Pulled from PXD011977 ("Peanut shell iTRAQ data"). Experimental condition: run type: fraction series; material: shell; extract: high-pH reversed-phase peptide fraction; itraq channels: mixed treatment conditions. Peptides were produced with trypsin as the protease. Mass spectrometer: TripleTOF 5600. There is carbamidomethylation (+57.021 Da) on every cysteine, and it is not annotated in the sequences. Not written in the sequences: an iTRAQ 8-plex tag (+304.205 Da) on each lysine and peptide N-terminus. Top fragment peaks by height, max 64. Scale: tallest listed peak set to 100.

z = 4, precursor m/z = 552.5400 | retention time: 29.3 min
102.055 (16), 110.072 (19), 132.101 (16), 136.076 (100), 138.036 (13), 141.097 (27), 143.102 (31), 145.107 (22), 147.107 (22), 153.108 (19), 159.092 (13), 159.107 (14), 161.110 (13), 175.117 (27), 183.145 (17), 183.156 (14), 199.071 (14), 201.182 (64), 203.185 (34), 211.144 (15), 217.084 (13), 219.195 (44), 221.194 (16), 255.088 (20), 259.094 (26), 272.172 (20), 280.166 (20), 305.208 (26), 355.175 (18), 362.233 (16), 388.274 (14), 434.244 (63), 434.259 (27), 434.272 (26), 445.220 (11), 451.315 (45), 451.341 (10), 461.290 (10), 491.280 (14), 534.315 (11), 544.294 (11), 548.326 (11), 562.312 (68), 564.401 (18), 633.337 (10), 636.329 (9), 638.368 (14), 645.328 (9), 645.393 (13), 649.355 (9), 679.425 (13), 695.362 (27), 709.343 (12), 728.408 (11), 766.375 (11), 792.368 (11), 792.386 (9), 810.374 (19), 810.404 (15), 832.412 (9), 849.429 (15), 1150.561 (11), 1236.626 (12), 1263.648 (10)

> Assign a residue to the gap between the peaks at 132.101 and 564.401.
The residue mass of lysine (K) with an iTRAQ 8-plex tag is 432.300, which matches the gap of 432.300.

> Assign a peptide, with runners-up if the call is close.
1. EQM[+15.9949]TPLSEYEDKL [99%]

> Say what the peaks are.
102.06 = imm E, 132.10 = y1, 136.08 = imm Y, 434.26 = b1, 534.32 = a2, 544.29 = b2-H2O, 562.31 = b2, 564.40 = y2, 679.43 = y3, 709.34 = b3, 792.39 = b4-H2O, 810.40 = b4, 1236.63 = b8

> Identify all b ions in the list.
b1, b2, b3, b4 and b8.

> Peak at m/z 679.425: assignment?
m/z 679.425 = y3; the last 3 residues (DKL), charge 1+.

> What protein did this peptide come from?
Tr-type G domain-containing protein (Ahy_B08g091358, A0A444Y212), residues 960 to 972 (shared; other genes: 5).